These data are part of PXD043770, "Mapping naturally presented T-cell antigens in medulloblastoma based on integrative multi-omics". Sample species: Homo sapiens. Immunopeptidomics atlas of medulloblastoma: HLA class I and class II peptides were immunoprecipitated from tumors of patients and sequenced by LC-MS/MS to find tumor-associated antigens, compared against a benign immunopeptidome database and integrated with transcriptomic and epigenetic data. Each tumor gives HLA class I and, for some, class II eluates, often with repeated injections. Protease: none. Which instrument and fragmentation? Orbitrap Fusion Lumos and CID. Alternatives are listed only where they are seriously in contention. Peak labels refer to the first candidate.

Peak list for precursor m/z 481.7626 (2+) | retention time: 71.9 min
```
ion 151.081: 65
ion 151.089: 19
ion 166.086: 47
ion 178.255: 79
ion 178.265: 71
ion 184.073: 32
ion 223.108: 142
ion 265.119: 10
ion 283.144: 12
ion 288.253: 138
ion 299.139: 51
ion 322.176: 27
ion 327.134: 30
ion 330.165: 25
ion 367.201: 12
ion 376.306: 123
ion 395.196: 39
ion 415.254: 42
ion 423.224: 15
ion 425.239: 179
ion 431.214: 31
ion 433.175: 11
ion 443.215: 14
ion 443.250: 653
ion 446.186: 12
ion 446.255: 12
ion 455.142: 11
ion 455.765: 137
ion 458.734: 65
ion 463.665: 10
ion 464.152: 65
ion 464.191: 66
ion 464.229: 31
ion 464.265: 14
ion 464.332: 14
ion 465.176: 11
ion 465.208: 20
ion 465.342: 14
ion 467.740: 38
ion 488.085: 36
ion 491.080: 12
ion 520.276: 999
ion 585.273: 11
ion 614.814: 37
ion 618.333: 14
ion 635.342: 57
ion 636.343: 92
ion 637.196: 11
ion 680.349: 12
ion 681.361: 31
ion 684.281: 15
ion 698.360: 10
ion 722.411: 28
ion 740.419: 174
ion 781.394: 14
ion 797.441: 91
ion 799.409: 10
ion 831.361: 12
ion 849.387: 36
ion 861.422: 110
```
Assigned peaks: {"166.086": "y1", "223.108": "y2", "322.176": "y3", "423.224": "y4", "520.276": "y5", "330.165": "b3", "443.250": "b4", "740.419": "b7", "797.441": "b8", "425.239": "b4-H2O", "722.411": "b7-H2O", "415.254": "a4"}
Candidates, best first:
  VETLPTVGF (almost certain)
Mods: none; Precursor mass error: -1.5 ppm; Matched intensity: 58%; Cleavages seen: 6 of 8; Residues whose order the peaks leave open: V1-T3